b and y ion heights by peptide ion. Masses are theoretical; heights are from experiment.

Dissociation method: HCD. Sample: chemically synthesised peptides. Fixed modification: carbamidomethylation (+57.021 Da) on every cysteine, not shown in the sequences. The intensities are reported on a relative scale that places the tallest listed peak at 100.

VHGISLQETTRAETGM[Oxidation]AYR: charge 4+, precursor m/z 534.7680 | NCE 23
304.1818	8	b6^2+
368.2110	18	b7^2+
409.2194	11	y3
432.7323	8	b8^2+
494.2722	24	b5
510.5719	8	y13^3+
556.2548	5	y4
577.2773	5	y15^3+
586.2798	21	y10^2+
607.3562	37	b6
613.2762	5	y5
636.8037	58	y11^2+
701.3250	100	y12^2+
711.8704	8	b13^2+
735.4148	13	b7
765.3543	24	y13^2+
790.9050	5	b15^2+

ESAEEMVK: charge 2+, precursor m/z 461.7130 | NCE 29
147.1128	75	y1
217.0819	8	b2
246.1812	46	y2
288.1190	3	b3
353.6756	14	y6^2+
377.2217	44	y3
397.1917	6	y7^2+
417.1616	3	b4
506.2643	100	y4
635.3069	93	y5
706.3440	77	y6
793.3760	23	y7

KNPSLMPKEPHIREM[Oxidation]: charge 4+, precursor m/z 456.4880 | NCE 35
166.0532	17	y1
243.1452	16	b2
295.0958	1	y2
340.1979	2	b3
351.1736	32	y5^2+
384.8658	27	y9^3+
399.7000	72	y6^2+
427.2299	23	b4
428.5460	2	y10^3+
451.1969	16	y3
464.2213	6	y7^2+
513.2761	4	b9^2+
527.6023	12	y13^3+
528.2687	32	y8^2+
540.3140	57	b5
564.2810	33	y4
576.7952	100	y9^2+
642.3154	12	y10^2+
671.3545	6	b6
698.8574	4	y11^2+
701.3399	10	y5
742.3734	7	y12^2+
798.3927	59	y6
927.4353	15	y7
1055.5303	2	y8
1152.5830	2	y9

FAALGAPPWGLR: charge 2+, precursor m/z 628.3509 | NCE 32
175.1190	9	y1
219.1128	46	b2
290.1499	47	b3
403.2340	2	b4
531.2925	4	b6
628.3453	30	b7
725.3981	100	b8
796.4464	18	y7
853.4679	93	y8
966.5519	23	y9
1037.5891	17	y10

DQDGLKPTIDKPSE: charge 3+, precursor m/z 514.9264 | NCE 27
148.0604	6	y1
235.0925	1	y2
244.0928	26	b2
332.1452	14	y3
344.6792	2	y6^2+
359.1198	6	b3
416.1412	1	b4
443.7295	12	y8^2+
460.2402	4	y4
507.7769	11	y9^2+
529.2253	2	b5
564.3190	2	y10^2+
575.2672	17	y5
592.8297	31	y11^2+
650.3432	100	y12^2+
688.3512	6	y6
698.3594	2	b13^2+
789.3989	3	y7
855.4207	2	b8
886.4517	22	y8

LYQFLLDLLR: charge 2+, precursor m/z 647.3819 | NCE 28
175.1190	10	y1
277.1547	31	b2
288.2030	11	y2
401.2871	28	y3
405.2133	32	b3
509.3082	14	y8^2+
516.3140	83	y4
552.2817	13	b4
590.8398	8	y9^2+
629.3981	72	y5
665.3657	11	b5
742.4822	54	y6
778.4498	5	b6
889.5505	100	y7
1006.5608	4	b8
1017.6091	58	y8
1180.6725	5	y9